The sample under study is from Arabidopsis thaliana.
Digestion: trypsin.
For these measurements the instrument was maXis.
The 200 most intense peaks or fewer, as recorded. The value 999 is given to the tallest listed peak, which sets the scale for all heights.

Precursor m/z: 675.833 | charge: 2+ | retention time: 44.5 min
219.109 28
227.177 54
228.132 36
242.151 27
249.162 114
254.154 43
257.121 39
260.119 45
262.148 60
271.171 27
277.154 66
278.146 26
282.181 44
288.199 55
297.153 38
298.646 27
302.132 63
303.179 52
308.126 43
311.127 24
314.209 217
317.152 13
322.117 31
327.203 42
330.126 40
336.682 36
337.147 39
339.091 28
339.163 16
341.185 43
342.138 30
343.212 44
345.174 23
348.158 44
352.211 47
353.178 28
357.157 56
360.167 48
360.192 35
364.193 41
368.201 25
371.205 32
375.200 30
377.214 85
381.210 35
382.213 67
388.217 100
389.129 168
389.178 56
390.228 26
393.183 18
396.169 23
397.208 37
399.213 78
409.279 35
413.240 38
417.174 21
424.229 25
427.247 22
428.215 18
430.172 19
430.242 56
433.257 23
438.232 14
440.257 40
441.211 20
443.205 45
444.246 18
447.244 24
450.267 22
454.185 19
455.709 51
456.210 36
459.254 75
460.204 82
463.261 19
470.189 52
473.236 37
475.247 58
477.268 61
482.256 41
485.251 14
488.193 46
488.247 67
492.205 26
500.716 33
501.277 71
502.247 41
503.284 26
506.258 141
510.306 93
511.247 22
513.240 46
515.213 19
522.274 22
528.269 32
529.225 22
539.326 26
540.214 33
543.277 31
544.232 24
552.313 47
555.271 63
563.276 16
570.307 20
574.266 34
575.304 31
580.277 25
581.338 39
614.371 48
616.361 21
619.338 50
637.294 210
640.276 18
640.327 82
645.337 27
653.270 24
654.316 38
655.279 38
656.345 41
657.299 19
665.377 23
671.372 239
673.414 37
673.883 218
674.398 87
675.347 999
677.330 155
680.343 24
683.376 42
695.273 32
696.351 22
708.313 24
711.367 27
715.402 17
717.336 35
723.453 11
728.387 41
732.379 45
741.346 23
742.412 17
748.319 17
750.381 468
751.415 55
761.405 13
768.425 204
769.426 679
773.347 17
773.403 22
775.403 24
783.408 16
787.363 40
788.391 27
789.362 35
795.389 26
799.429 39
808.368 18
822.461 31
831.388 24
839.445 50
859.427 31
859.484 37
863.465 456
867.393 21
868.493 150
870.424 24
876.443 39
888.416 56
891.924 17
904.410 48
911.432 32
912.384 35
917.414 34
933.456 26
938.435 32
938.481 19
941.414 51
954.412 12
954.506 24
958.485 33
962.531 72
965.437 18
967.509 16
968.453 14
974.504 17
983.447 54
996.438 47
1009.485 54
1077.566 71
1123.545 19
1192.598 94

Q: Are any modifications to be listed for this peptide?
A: Nope.

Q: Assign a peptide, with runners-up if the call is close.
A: SADDVILMETTR
How sure: 99%

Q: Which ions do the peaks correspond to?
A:
377.214	y3
506.258	y4
637.294	y5
750.381	y6
863.465	y7
962.531	y8
1077.566	y9
1192.598	y10
389.129	b4
488.193	b5
360.192	y3-NH3
488.247	y4-H2O
732.379	y6-H2O
470.189	b5-H2O
696.351	b7-H2O
460.204	a5
330.126	internal DDV

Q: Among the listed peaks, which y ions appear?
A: y3, y4, y5, y6, y7, y8, y9 and y10.

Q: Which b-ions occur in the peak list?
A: b4 and b5.